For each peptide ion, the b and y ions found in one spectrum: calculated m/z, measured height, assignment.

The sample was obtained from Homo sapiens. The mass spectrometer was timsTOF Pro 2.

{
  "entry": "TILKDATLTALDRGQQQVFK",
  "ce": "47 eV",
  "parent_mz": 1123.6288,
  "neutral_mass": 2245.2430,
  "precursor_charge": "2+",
  "ions": {"456.318": [714, "b4"],"571.345": [374, "b5"],"990.548": [1000, "y8"],"1218.659": [802, "y10"],"1289.696": [539, "y11"]}
}

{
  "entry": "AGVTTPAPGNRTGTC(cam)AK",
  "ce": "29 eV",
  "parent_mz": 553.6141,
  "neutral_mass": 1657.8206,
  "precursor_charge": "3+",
  "ions": {"228.134": [870, "b3"],"536.250": [169, "y5"],"562.296": [539, "b12^2"],"566.780": [896, "y11^2"],"615.306": [1000, "y12^2"],"637.297": [903, "y6"],"665.830": [591, "y13^2"],"721.346": [559, "b15^2"],"1132.553": [377, "y11"],"1229.606": [409, "y12"]}
}

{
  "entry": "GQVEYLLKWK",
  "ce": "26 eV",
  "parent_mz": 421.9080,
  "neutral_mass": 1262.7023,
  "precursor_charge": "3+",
  "ions": {"333.192": [825, "y2"],"425.763": [1000, "y6^2"],"461.287": [490, "y3"],"574.371": [497, "y4"],"687.455": [378, "y5"],"850.519": [364, "y6"],"979.561": [762, "y7"]}
}

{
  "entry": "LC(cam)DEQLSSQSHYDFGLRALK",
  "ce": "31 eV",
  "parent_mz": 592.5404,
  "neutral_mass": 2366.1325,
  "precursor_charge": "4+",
  "ions": {"274.122": [300, "b2"],"389.149": [239, "b3"],"402.758": [161, "y7^2"],"487.335": [106, "y4"],"518.192": [124, "b4"],"541.803": [261, "y9^2"],"600.419": [103, "y5"],"610.333": [314, "y10^2"],"646.250": [220, "b5"],"653.849": [383, "y11^2"],"657.441": [122, "y6"],"717.878": [106, "y12^2"],"759.334": [106, "b6"],"761.394": [385, "y13^2"],"782.323": [154, "b13^2"],"804.509": [396, "y7"],"804.910": [1000, "y14^2"],"846.366": [131, "b7"],"861.452": [344, "y15^2"],"919.536": [44, "y8"],"925.481": [250, "y16^2"],"990.003": [174, "y17^2"],"1082.599": [271, "y9"],"1219.658": [87, "y10"]}
}

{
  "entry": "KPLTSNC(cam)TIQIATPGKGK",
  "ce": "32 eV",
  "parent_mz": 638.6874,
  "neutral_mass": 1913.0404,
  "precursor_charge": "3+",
  "ions": {"294.179": [582, "y6^2"],"386.240": [607, "y8^2"],"401.200": [485, "b7^2"],"451.724": [551, "b8^2"],"486.303": [719, "y5"],"557.335": [505, "y11^2"],"572.295": [1000, "b10^2"],"587.351": [566, "y6"],"628.837": [556, "b11^2"],"641.362": [617, "b6"],"658.388": [668, "y7"],"664.356": [153, "b12^2"],"714.879": [490, "b13^2"],"771.472": [444, "y8"],"801.392": [475, "b7"],"844.954": [454, "y16^2"],"884.475": [765, "b17^2"],"893.480": [444, "y17^2"],"899.531": [469, "y9"],"902.440": [643, "b8"],"1012.615": [500, "y10"],"1015.524": [408, "b9"],"1113.663": [245, "y11"],"1143.583": [271, "b10"],"1256.667": [46, "b11"],"1428.752": [245, "b13"]}
}

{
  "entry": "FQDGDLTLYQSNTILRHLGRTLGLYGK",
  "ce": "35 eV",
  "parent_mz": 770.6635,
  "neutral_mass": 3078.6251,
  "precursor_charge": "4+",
  "ions": {"204.134": [78, "y2"],"276.134": [1000, "b2"],"367.198": [128, "y3"],"391.161": [521, "b3"],"448.183": [90, "b4"],"454.272": [62, "y8^2"],"480.282": [119, "y4"],"482.782": [108, "y9^2"],"537.303": [66, "y5"],"539.324": [72, "y10^2"],"563.210": [359, "b5"],"607.854": [132, "y11^2"],"650.387": [100, "y6"],"676.294": [245, "b6"],"685.904": [157, "y12^2"],"742.446": [52, "y13^2"],"751.435": [119, "y7"],"777.341": [152, "b7"],"798.988": [213, "y14^2"],"849.512": [134, "y15^2"],"890.425": [86, "b8"],"906.534": [234, "y16^2"],"907.536": [25, "y8"],"950.050": [397, "y17^2"],"964.557": [97, "y9"],"1002.003": [42, "b17^2"],"1014.079": [602, "y18^2"],"1077.641": [159, "y10"],"1095.611": [651, "y19^2"],"1152.153": [396, "y20^2"],"1181.547": [95, "b10"],"1202.677": [442, "y21^2"],"1214.700": [78, "y11"],"1259.219": [62, "y22^2"],"1268.579": [27, "b11"],"1272.172": [127, "b22^2"],"1345.243": [31, "y24^2"],"1357.225": [53, "b24^2"],"1370.802": [26, "y12"],"1402.756": [59, "y25^2"]}
}

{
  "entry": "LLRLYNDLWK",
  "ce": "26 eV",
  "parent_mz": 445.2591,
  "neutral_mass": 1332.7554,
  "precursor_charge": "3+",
  "ions": {"248.684": [600, "b4^2"],"333.192": [642, "y2"],"496.361": [910, "b4"],"554.301": [676, "y8^2"],"561.303": [510, "y4"],"610.843": [1000, "y9^2"],"675.346": [648, "y5"],"773.467": [386, "b6"],"888.494": [655, "b7"],"951.493": [435, "y7"],"1001.578": [166, "b8"]}
}

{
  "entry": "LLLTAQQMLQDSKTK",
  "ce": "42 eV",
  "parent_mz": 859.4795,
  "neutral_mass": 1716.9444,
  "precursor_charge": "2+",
  "ions": {"227.175": [566, "b2"],"340.259": [399, "b3"],"441.307": [491, "b4"],"463.287": [1000, "y4"],"512.344": [543, "b5"],"578.314": [653, "y5"],"640.403": [364, "b6"],"706.373": [746, "y6"],"819.457": [416, "y7"],"899.502": [491, "b8"],"950.498": [156, "y8"],"1078.556": [64, "y9"],"1140.645": [197, "b10"],"1206.615": [254, "y10"],"1277.652": [156, "y11"],"1378.699": [266, "y12"],"1470.798": [277, "b13"],"1491.784": [104, "y13"]}
}

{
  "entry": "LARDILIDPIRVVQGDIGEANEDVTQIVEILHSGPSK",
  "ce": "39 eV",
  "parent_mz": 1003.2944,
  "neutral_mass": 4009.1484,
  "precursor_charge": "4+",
  "ions": {"475.251": [500, "y5"],"612.310": [737, "y6"],"654.370": [1000, "y12^2"],"688.425": [415, "b12^2"],"725.394": [746, "y7"],"737.959": [525, "b13^2"],"838.478": [500, "y8"],"910.536": [746, "b8"],"967.521": [593, "y9"],"1007.588": [93, "b9"],"1037.586": [517, "b19^2"],"1066.589": [839, "y10"],"1176.090": [297, "y22^2"],"1179.673": [212, "y11"],"1268.630": [678, "y24^2"],"1307.732": [619, "y12"]}
}

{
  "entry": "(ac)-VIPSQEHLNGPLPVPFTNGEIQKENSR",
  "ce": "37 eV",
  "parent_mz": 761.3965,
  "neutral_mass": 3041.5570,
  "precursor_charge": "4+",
  "ions": {"502.262": [346, "y8^2"],"711.852": [330, "y12^2"],"760.379": [409, "y13^2"],"761.390": [1000, "y6"],"762.414": [236, "b14^2"],"946.499": [138, "b8"],"992.018": [217, "y18^2"],"992.020": [245, "b18^2"],"1060.538": [179, "y9"]}
}

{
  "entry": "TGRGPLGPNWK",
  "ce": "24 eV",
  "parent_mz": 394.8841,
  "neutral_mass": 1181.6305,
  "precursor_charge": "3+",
  "ions": {"272.648": [919, "y4^2"],"447.235": [615, "y3"],"541.299": [546, "y10^2"],"544.288": [764, "y4"],"582.336": [590, "b6"],"601.309": [689, "y5"],"639.357": [1000, "b7"],"714.393": [571, "y6"]}
}

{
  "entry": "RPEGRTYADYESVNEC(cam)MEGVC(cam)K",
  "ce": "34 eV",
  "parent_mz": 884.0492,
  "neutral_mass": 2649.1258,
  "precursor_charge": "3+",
  "ions": {"463.233": [120, "y4"],"523.754": [215, "b9^2"],"884.400": [1000, "b15^2"],"1122.968": [155, "b19^2"],"1172.502": [147, "b20^2"],"1604.639": [139, "y13"]}
}

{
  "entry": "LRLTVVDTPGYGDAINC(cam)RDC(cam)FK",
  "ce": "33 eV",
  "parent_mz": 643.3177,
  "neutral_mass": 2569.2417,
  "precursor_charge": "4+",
  "ions": {"363.174": [507, "y5^2"],"449.771": [188, "b8^2"],"484.324": [444, "b4"],"556.752": [372, "y8^2"],"569.239": [304, "y4"],"583.393": [870, "b5"],"592.271": [449, "y9^2"],"649.784": [290, "y10^2"],"678.295": [623, "y11^2"],"682.461": [1000, "b6"],"759.827": [386, "y12^2"],"788.338": [425, "y13^2"],"797.488": [1000, "b7"],"836.864": [744, "y14^2"],"887.388": [425, "y15^2"],"898.536": [498, "b8"],"944.901": [319, "y16^2"],"994.435": [493, "y17^2"],"999.414": [604, "y7"],"1052.610": [188, "b10"],"1183.535": [353, "y9"],"1575.668": [246, "y13"]}
}

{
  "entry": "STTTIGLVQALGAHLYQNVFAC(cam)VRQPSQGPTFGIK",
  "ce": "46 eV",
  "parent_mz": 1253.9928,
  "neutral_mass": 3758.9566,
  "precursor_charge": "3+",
  "ions": {"504.266": [1000, "b5"],"662.387": [728, "y6"],"674.372": [772, "b7"],"773.440": [993, "b8"],"787.909": [728, "y14^2"],"896.962": [559, "y16^2"],"972.536": [853, "b10"],"1003.517": [618, "y18^2"],"1085.620": [147, "b11"],"1205.620": [669, "y21^2"],"1213.679": [265, "b13"],"1274.150": [427, "y22^2"],"1338.179": [669, "y24^2"],"1394.721": [610, "y25^2"],"1463.822": [147, "b15"],"1494.269": [390, "y27^2"]}
}